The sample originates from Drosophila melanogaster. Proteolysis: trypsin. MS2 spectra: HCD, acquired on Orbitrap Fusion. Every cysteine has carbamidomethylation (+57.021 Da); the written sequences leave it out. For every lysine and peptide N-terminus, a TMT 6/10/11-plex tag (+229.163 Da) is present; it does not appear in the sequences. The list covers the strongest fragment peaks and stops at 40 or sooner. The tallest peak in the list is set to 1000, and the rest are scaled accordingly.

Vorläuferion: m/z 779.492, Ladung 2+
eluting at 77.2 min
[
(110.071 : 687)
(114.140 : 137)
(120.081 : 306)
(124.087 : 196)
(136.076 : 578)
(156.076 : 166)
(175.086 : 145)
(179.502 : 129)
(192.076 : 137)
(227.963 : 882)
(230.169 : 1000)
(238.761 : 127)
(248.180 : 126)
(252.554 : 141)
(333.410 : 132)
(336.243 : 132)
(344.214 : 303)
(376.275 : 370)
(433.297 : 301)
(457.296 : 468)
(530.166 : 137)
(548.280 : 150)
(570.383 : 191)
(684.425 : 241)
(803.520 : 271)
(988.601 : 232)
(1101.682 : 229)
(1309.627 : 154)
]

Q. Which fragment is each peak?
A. y1 +K (376.28) | y2 +G (433.30) | y6 (803.52) | y8 +NA (988.60) | y9 +L (1101.68) | b1 +N (344.21) | b2 +I (457.30) | b3 +L (570.38) | b4 +N (684.43) | tag ion (230.17)

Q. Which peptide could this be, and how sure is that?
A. NILNAGSLLGK
Probability correct: 99%
Also possible: none

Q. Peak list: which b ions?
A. b1, b2, b3 and b4.

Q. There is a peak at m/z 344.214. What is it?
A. The identity of the m/z 344.214 peak is b1: the first residue (N), charge 1+.